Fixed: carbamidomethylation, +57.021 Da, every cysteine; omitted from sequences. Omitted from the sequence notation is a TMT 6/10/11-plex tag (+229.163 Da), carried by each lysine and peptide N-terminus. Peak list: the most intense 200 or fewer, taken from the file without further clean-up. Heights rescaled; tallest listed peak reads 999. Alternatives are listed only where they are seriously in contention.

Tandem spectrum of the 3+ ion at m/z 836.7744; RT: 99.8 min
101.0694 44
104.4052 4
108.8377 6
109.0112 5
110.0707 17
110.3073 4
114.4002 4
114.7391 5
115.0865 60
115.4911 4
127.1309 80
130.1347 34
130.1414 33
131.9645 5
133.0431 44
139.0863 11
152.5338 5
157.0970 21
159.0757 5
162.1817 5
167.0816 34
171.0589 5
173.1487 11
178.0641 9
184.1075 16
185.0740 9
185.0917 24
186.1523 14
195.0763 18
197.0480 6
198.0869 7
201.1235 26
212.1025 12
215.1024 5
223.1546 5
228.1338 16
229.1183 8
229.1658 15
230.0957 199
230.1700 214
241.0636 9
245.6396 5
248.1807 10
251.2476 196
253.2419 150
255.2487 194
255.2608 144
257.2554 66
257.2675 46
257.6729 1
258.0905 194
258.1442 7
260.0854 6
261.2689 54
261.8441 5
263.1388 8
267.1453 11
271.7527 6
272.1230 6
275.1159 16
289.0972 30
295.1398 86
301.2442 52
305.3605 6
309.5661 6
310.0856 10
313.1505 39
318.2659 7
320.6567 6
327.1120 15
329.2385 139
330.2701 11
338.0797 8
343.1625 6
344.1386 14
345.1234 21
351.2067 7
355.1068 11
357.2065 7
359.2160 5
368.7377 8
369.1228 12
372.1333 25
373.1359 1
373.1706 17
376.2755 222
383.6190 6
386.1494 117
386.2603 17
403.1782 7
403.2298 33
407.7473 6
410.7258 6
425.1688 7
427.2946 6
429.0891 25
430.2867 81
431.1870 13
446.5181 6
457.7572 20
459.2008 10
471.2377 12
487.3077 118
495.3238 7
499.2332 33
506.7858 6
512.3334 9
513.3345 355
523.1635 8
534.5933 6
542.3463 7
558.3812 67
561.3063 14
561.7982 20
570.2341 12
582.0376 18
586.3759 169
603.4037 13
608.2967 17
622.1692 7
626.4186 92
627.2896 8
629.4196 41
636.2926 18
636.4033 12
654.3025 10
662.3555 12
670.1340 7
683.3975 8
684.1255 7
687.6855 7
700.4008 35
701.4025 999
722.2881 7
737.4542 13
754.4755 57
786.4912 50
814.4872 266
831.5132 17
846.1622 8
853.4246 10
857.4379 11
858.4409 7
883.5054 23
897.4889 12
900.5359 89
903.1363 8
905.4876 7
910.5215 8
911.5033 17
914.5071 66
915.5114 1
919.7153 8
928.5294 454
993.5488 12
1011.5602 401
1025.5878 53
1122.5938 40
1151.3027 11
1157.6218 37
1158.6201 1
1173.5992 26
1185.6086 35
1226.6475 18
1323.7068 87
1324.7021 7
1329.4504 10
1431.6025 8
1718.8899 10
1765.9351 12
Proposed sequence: VTGVDINPCPSQPCQLHK - 0.99
Mods: only the fixed ones; Chemical formula: C102[13C]8H180N28[15N]2O32S2; Theoretical neutral mass: 2507.3030 Da; Intensity explained: 75%; Bonds covered: 16 of 17; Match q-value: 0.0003
Identified fragments:
  101.0694 Imm-Q
  110.0707 Imm-H
  127.1309 reporter ion
  130.1347 reporter ion
  130.1414 reporter ion
  133.0431 Imm-C(cam)
  157.0970 int GV
  159.0757 int TG
  167.0816 int PS-H2O
  184.1075 int NP-CO
  185.0917 int PS
  201.1235 int DI-CO
  212.1025 int NP
  215.1024 int VD
  228.1338 int IN
  229.1183 int DI
  230.0957 int PC-CO
  230.1700 cleaved tag
  258.0905 int PC
  258.1442 int TGV
  272.1230 int GVD
  289.0972 int CQ
  295.1398 int PSQ-H2O
  301.2442 a1
  313.1505 int PSQ
  327.1120 int CPS-H2O
  329.2385 b1
  343.1625 int DIN
  345.1234 int CPS
  372.1333 int NPC
  373.1359 int NPC iso1
  373.1706 int TGVD
  376.2755 y1
  386.1494 int QPC
  430.2867 b2
  457.7572 y5++
  487.3077 b3
  495.3238 y2-H2O
  499.2332 int PCQL
  513.3345 y2
  558.3812 a4
  561.7982 y7-NH3++
  570.2341 int PCPSQ
  586.3759 b4
  626.4186 y3
  636.2926 int PCQLH
  662.3555 y9++
  683.3975 b5-H2O
  701.4025 b5
  737.4542 y4-NH3
  754.4755 y4
  786.4912 a6
  814.4872 b6
  897.4889 y5-NH3
  900.5359 a7
  910.5215 b7-H2O
  911.5033 b7-NH3
  914.5071 y5
  915.5114 y5 iso1
  928.5294 b7
  1011.5602 y6
  1025.5878 b8
  1122.5938 y7-NH3
  1157.6218 a9
  1158.6201 a9 iso1
  1185.6086 b9
  1226.6475 y8
  1323.7068 y9
  1324.7021 y9 iso1

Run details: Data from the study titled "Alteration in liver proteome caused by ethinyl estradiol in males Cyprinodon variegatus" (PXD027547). Organism of origin: Cyprinodon variegatus. The sample: run type: fraction series; material: liver; sex: male; TMT mix: 5 ethinyl estradiol 100 ng/L pools and 5 solvent control (DMSO) pools; time: 7 days exposure. The protein sample was treated with trypsin for digestion. Acquisition was done on LTQ Orbitrap Elite.